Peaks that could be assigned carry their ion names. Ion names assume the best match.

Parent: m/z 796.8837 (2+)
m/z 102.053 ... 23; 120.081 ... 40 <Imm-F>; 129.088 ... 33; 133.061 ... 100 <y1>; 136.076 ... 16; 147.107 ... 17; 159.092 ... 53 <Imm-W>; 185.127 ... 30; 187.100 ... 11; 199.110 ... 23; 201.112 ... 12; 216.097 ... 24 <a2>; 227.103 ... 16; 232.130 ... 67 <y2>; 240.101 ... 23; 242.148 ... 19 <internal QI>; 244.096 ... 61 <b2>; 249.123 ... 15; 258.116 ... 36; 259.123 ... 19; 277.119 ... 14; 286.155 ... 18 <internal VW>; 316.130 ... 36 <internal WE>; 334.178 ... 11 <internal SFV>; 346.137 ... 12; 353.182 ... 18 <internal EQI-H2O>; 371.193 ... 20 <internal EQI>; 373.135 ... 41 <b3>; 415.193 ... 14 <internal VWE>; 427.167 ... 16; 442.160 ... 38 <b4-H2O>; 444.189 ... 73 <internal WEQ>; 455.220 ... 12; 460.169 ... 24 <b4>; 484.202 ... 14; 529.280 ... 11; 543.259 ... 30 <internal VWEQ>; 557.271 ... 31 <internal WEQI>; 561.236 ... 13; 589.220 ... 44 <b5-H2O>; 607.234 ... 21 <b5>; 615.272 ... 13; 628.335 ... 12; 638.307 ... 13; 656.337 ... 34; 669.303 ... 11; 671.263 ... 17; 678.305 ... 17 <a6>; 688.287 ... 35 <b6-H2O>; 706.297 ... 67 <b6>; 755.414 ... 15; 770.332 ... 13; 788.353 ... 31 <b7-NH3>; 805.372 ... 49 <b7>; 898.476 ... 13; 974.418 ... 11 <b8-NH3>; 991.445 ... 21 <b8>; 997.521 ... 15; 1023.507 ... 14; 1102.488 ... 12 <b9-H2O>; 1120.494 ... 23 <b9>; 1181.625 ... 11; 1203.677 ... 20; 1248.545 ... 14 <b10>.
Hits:
* NEESFVVWEQIVN (firm, 99%)
PTMs: none
Cleavages seen: 11 of 12
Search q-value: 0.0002
Neutral mass: 1591.753 Da
Peptide ends: one end was not made by the enzyme

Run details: Digestion was done with trypsin.